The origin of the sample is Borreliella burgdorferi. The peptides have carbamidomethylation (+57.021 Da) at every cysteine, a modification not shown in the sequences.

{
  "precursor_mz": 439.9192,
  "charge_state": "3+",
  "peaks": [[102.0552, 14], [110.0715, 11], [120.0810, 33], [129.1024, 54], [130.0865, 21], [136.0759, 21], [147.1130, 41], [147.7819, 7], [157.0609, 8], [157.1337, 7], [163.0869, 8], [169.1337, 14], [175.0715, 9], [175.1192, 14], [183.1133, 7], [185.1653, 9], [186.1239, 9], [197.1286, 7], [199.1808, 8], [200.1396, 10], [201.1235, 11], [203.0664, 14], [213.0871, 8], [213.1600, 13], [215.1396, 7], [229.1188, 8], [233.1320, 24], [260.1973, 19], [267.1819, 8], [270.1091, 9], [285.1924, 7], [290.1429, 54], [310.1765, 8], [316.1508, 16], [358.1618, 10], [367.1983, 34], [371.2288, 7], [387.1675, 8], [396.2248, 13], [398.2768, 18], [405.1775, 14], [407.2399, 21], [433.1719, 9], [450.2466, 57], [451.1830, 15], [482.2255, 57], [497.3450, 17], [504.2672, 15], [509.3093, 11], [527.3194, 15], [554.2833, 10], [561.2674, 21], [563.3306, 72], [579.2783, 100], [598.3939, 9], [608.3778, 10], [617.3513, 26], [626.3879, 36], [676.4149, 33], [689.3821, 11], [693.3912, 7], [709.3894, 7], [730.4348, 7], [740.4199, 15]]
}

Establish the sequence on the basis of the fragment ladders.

In neutral form, the 3+ precursor at m/z 439.9192 has a mass of 1316.736 Da.

Reading from the C-terminal end, the y series starts at water plus a proton (19.018):
y1 147.1130: +128.0952 = K
y2 310.1765: +163.0635 = Y
y3 367.1983: +57.0218 = G
y4 482.2255: +115.0272 = tentatively D
y5 579.2783: +97.0528 = P
What is left from the last y ion to MH+: 738.46 = an open gap

From the N-terminus, the b series, with one proton (1.007) as its origin:
b2 186.1239: +185.1166 = possibly G + K (order not shown)
b3 285.1924: +99.0685 = V
b4 398.2768: +113.0844 = L/I
b5 497.3450: +99.0682 = V
b6 626.3879: +129.0429 = E

Given the precursor mass, the b ion at 626.3879 and the y ion at 579.2783 break bonds that are 113.08 apart: L/I

Reading, N- to C-terminus: [185.1166]VLVELP[115.0272]GYK (unresolved stretches are given as masses). Any L could be I.

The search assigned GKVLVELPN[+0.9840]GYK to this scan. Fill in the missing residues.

GK weighs 185.116, for the gap of 185.1166.
N[+0.9840] weighs 115.027, for the gap of 115.0272.
Calculated mass 1316.734 Da; observed 1316.736 Da.

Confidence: 0.99
Assigned peaks: 147.1130 [y(1)+ +K] | 310.1765 [y(2)+ +Y] | 367.1983 [y(3)+ +G] | 482.2255 [y(4)+ +N[+0.9840]] | 579.2783 [y(5)+ +P] | 290.1429 [y(5)++] | 186.1239 [b(2)+ +GK] | 285.1924 [b(3)+ +V] | 398.2768 [b(4)+ +L] | 497.3450 [b(5)+ +V] | 626.3879 [b(6)+ +E] | 129.1024 [y(1)-H2O+] | 130.0865 [y(1)-NH3+] | 267.1819 [b(3)-H2O+] | 608.3778 [b(6)-H2O+] | 598.3939 [a(6)+] | 270.1091 [internal-PN[+0.9840]G] | 433.1719 [internal-PN[+0.9840]GY] | 102.0552 [immonium E] | 136.0759 [immonium Y]